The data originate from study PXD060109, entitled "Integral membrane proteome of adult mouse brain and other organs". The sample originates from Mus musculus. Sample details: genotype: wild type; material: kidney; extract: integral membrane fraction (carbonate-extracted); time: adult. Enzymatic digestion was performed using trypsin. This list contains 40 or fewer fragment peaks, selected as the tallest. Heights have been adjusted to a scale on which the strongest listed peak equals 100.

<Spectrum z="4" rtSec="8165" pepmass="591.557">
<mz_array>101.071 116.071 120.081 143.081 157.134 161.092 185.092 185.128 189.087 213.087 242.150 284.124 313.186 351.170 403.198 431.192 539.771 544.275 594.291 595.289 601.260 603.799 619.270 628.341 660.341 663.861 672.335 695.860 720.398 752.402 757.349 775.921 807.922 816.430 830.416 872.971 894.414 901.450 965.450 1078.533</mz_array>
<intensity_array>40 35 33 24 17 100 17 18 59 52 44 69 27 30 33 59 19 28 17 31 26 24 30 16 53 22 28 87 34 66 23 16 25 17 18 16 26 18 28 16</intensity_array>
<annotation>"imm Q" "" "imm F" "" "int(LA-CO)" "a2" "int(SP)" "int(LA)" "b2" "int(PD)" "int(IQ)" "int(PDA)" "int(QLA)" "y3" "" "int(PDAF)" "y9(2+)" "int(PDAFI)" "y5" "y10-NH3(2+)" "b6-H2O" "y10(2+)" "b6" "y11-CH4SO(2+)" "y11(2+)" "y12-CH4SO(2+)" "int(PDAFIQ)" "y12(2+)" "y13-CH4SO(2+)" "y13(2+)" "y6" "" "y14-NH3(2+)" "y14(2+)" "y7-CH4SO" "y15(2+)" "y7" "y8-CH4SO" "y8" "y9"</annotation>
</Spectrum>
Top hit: TSPDAFIQLALQLAHYKDM(ox)GK
Certainty: 99%
Molecular formula: C106H167N27O32S
Intensity explained: 92%
Backbone bonds with an ion: 13 of 20
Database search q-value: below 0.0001
Source protein: Carnitine O-palmitoyltransferase 1, liver isoform (Cpt1a, P97742)
Position in protein: 564-584
Measured neutral mass: 2362.199 Da
Order taken from the database: T1-S2, P3-F6, K17-D18, M19-K21